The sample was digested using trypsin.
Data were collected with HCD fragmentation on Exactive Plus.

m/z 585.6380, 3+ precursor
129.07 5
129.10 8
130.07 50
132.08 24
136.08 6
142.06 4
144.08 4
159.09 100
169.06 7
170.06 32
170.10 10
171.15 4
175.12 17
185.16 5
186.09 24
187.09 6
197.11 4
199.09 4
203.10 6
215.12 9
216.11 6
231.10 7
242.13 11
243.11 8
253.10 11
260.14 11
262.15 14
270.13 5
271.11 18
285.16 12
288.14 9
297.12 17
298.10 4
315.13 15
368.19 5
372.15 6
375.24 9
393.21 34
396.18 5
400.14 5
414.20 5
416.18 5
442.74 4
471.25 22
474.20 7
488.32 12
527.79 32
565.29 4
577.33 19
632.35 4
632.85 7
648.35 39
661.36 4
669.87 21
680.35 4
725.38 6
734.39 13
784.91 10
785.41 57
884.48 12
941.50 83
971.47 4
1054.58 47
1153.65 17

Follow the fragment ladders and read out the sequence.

The precursor is at m/z 585.6380, its charge is 3+, and its neutral mass is 1753.892 Da.

From a start of water plus a proton (19.018), the y ions read from the C-terminal end:
y1 175.12: +156.10 = R
y2 262.15: +87.03 = S
y3 375.24: +113.09 = L/I
y4 488.32: +113.08 = L/I
y5 648.35: +160.03 = C(+57.02)
y6 785.41: +137.06 = H
y7 884.48: +99.07 = V
y8 941.50: +57.02 = G
y9 1054.58: +113.08 = L/I
y10 1153.65: +99.07 = V
Last y ion to whole peptide (MH+): 601.25 = a gap, not read here

b series from the N-terminal end, starting value H+ (1.007):
b2 288.14: +287.13 = a gap, perhaps M + R, or T + W
b 474.20: +186.06 = a gap, perhaps W, or A + D, or E + G

Given the precursor mass, the b ion at 474.20 and the y ion at 1153.65 break bonds that are 128.06 apart: Q

Result: [287.13 Da][186.06 Da]QVLGVHC[+57.0215]LLSR, incomplete where a mass is shown. Each L may be isoleucine.

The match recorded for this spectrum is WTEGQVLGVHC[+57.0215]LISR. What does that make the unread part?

287.13 = WT (calculated 287.127)
186.06 = EG (calculated 186.064)
Total: 1753.893 Da calculated, 1753.892 Da from the precursor.

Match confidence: almost certain
Assigned peaks:
159.09	W immonium
175.12	y1
186.09	internal-GQ
203.10	internal-TE-CO
231.10	internal-TE
260.14	a2
262.15	y2
270.13	b2-H2O
285.16	internal-GQV
288.14	b2
297.12	internal-EGQ-H2O
298.10	internal-HC[+57.0215]
315.13	internal-EGQ
375.24	y3
393.21	y6++
414.20	internal-EGQV
416.18	internal-TEGQ
442.74	y7++
471.25	y8++
474.20	b4
488.32	y4
527.79	y9++
577.33	y10++
632.35	y11-H2O++
632.85	y11-NH3++
648.35	y5
661.36	y12-NH3++
669.87	y12++
725.38	y13-H2O++
734.39	y13++
784.91	y14++
785.41	y6
884.48	y7
941.50	y8
1054.58	y9
1153.65	y10